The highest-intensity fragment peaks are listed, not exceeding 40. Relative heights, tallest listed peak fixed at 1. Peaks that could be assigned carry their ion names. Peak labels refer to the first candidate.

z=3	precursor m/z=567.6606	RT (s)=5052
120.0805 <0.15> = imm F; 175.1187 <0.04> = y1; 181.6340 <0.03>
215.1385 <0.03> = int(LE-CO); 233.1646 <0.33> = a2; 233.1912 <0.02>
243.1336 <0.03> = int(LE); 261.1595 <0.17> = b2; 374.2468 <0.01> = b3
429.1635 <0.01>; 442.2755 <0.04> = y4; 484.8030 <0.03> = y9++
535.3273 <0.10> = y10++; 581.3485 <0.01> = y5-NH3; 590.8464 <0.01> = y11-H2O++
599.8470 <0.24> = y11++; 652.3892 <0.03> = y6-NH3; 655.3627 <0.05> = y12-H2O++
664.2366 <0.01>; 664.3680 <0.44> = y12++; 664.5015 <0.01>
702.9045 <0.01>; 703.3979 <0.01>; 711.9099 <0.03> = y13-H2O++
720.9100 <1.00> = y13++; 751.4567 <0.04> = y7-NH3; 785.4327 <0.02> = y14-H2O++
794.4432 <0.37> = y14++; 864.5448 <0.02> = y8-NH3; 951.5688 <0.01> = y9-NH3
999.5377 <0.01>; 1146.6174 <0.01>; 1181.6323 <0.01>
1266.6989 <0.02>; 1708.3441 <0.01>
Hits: {"IFLEETSLVARPGLR": "99%"}
Formula: C77H129N21O22; Matched intensity: 95%

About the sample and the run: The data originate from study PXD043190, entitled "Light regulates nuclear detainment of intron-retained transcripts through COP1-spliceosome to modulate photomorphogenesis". The analysed material came from Arabidopsis thaliana. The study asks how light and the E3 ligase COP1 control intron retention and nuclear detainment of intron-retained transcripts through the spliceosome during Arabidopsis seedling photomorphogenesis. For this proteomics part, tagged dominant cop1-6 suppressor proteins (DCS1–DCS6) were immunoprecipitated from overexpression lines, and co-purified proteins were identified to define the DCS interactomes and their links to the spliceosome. Sample conditions: genotype: DCS3 overexpression (HA tag); treatment: immunoprecipitation bait DCS3 (HA tag). For digestion, trypsin was used. These are HCD spectra acquired on Orbitrap Fusion.